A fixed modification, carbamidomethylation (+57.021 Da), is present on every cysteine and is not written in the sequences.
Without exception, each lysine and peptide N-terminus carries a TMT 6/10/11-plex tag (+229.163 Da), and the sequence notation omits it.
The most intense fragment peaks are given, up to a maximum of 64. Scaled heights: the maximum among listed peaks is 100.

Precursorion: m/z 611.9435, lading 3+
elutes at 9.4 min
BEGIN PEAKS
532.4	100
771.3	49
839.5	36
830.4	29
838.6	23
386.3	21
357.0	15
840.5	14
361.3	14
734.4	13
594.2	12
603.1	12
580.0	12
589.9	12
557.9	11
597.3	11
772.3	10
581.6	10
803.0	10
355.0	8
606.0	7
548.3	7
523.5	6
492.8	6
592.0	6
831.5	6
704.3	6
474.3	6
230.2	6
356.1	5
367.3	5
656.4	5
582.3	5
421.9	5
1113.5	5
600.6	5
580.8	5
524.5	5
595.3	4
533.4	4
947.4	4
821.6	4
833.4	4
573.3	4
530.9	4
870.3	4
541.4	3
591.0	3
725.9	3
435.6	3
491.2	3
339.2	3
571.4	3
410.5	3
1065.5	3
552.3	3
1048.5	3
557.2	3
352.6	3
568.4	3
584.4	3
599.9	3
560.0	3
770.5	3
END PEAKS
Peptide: HCEDVNECETRR, 0.99
Formula: C68[13C]4H117N24[15N]O27S2 | Mass error: -0.5 ppm | Explained intensity: 47% | Bond coverage: 7 of 11 | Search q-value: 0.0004 | Source protein: Fibulin-2 (Fbln2, P37889) | Taxon: Mus musculus | Observed mass: 1832.809 Da
Peak identities: 361.3 = y5^2 | 532.4 = y8^2 | 589.9 = y9^2 | 734.4 = y11^2 | 367.3 = b1 | 656.4 = b3 | 771.3 = b4 | 386.3 = b4^2 | 870.3 = b5 | 492.8 = b6^2 | 1113.5 = b7 | 557.2 = b7^2 | 830.4 = b11^2 | 704.3 = y5-17 | 339.2 = a1 | 772.3 = b4 M+1

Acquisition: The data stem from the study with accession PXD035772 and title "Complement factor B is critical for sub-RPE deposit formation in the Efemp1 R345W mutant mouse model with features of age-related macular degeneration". The sample was obtained from Mus musculus. The sample was digested using trypsin. The peptide ions were fragmented by CID; the mass spectrometer was Orbitrap Fusion Lumos. Low-resolution MS/MS; allow 0.5 m/z on fragment masses.